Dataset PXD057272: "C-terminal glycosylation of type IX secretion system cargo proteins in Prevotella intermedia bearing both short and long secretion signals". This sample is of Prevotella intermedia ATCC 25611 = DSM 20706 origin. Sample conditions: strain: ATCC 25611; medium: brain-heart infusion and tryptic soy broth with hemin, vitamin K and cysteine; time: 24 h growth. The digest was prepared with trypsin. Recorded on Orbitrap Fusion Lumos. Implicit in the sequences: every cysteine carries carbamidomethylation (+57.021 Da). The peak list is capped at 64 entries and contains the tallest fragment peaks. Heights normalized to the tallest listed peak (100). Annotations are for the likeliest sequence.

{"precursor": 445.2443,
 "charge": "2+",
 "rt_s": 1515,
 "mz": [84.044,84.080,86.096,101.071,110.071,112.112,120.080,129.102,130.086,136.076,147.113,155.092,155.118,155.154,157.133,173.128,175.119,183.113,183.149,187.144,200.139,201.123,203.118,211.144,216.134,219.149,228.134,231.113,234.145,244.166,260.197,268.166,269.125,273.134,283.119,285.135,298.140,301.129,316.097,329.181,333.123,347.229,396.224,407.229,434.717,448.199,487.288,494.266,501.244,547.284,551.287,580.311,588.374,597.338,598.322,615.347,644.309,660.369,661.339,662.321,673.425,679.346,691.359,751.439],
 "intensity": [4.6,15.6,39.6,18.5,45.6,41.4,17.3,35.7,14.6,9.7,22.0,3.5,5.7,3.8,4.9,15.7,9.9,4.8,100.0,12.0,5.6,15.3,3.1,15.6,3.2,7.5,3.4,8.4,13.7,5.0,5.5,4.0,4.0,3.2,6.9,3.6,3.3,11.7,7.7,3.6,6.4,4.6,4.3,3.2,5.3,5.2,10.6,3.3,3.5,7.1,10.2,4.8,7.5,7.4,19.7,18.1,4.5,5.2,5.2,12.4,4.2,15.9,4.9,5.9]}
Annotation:
* 147.113 = y1+
* 234.145 = y2+
* 347.229 = y3+
* 494.266 = y4+
* 551.287 = y5+
* 679.346 = y6+
* 211.144 = b2+
* 396.224 = b4+
* 129.102 = y1-H2O+
* 130.086 = y1-NH3+
* 216.134 = y2-H2O+
* 487.288 = y5-CH4SO+
* 615.347 = y6-CH4SO+
* 661.339 = y6-H2O+
* 662.321 = y6-NH3+
* 183.149 = a2+
* 333.123 = int. QGM(ox)
* 84.044 = immonium Q-NH3
* 84.080 = immonium K-NH3
* 86.096 = immonium L/I
* 101.071 = immonium Q
Call: (+26)-ALQGM(ox)ISK
Reliability: 85%
Not ruled out: n/a
Modified residues: an acetaldehyde adduct on the N-terminus and oxidation on M5 | Calculated monoisotopic mass: 888.4739 Da | Explained intensity: 51% | Bond coverage: 6 of 7 | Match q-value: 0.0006 | Source protein: Malonyl CoA-acyl carrier protein transacylase (fabD, A0A0H5B1Y7) | Position in protein: 277-284 | Protein's organism: Prevotella intermedia | Neutral mass: 888.474 Da | Order taken from the database: A1-L2